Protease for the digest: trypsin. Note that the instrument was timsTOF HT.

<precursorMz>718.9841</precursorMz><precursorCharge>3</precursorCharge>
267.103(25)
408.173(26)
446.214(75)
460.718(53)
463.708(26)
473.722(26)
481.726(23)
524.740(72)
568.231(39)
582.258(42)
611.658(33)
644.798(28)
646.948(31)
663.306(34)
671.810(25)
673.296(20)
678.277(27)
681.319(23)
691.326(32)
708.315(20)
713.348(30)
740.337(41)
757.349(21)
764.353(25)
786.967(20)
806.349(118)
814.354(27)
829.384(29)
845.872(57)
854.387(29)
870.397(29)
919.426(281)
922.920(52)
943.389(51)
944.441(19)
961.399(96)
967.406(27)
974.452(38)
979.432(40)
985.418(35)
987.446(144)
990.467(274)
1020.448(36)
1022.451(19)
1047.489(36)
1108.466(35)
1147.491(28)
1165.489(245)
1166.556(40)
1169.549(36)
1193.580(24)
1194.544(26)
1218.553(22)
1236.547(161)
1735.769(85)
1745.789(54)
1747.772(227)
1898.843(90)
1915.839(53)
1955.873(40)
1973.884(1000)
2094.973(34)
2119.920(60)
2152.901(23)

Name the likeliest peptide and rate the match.
THPGGPGSDLAGFFHPDGPEY
Reliability: high
Also possible: none in contention

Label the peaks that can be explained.
y3+ = 408.173, b8-H2O+ = 673.296, b8+ = 691.326, b9+ = 806.349, b17++ = 845.872, b10+ = 919.426, b19++ = 922.920, y8-H2O+ = 943.389, y8+ = 961.399, b20++ = 987.446, b11+ = 990.467, b12+ = 1047.489, y9+ = 1108.466, y10-H2O+ = 1147.491, y10+ = 1165.489, a13+ = 1166.556, b13+ = 1194.544, y11+ = 1236.547, b18+ = 1747.772, y19-H2O+ = 1898.843, b20-H2O+ = 1955.873, b20+ = 1973.884

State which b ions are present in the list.
b8, b9, b10, b11, b12, b13, b17, b18, b19 and b20.